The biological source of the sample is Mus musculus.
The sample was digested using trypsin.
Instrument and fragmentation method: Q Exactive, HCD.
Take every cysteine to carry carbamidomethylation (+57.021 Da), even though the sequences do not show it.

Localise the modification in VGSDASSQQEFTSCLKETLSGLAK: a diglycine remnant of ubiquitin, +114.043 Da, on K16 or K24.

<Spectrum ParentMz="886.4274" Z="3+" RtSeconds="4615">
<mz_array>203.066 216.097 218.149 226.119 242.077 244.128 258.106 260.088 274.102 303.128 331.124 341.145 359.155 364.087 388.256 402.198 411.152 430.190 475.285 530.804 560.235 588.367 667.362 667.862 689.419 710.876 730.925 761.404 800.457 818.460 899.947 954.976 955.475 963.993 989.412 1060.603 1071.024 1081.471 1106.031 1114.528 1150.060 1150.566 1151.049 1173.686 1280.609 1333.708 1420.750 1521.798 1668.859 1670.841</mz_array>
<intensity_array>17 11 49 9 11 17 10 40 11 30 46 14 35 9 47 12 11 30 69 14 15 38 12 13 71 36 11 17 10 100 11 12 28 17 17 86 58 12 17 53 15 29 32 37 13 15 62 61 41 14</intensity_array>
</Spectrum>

With the modification at K16, the peptide reads VGSDASSQQEFTSCLK(+114.04)ETLSGLAK. Checked against y5 at 475.285, y7 at 689.419 and y8 at 818.460: K16 fits, no fit for K24.

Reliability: high, 99%
Explained peaks: 818.46 -> y8, 1060.60 -> y9, 689.42 -> y7, 475.29 -> y5, 1420.75 -> y12, 1521.80 -> y13, 1071.02 -> y18++, 1114.53 -> y19++, 218.15 -> y2, 388.26 -> y4, 331.12 -> GSDA internal, 1668.86 -> y14, 260.09 -> GSD internal, 588.37 -> y6, 1173.69 -> y10, 710.88 -> y12++, 359.16 -> b4, 303.13 -> SSQ internal, 430.19 -> b5, 1150.57 -> y20++ 13C, 955.48 -> y16-NH3++ 13C, 203.07 -> SD internal, 244.13 -> b3, 761.40 -> y13++, 989.41 -> b10, 1106.03 -> y19-NH3++, 1333.71 -> y11, 1150.06 -> y20++, 530.80 -> y9++, 341.15 -> b4-H2O, 667.86 -> y11++ 13C, 667.36 -> y11++, 954.98 -> y16-NH3++, 402.20 -> a5, 274.10 -> SDA internal, 242.08 -> GSD-H2O internal, 216.10 -> SQ internal, 800.46 -> y8-H2O, 258.11 -> QE internal, 226.12 -> b3-H2O